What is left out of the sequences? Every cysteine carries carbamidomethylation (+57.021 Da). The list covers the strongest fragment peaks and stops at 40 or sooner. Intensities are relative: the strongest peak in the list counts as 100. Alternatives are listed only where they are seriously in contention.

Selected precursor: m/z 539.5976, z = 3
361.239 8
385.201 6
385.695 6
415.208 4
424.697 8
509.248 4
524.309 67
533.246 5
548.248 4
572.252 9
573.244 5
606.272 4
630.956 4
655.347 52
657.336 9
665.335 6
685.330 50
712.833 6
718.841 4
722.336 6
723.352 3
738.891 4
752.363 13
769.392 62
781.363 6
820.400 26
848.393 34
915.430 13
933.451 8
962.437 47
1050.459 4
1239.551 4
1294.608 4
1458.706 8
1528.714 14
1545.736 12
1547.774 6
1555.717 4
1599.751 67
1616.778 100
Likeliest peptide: ASFHELYNMYK[+86.0368]K - good, 85%
Monoisotopic mass: 1615.7705 Da
Bond coverage: 8 of 11
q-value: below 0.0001
Protein's organism: Mus musculus
Marked peaks:
y2	361.239
y5(2+)	385.201
b7(2+)	424.697
y3	524.309
b5	572.252
y4	655.347
a6	657.336
b6	685.330
y5-17	752.363
y5	769.392
a7	820.400
b7	848.393
y6-17	915.430
b8	962.437
y9-17	1294.608
y10	1458.706
y11-17	1528.714
y11	1545.736
prec	1616.778

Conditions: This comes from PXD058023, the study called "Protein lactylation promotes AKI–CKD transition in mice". In terms of species, the sample is from Mus musculus. Recorded for this sample: material: kidney. The peptides come from proteins digested with trypsin. For these measurements the instrument was timsTOF Pro. Charge deconvolution was applied to those fragments whose charge was readable.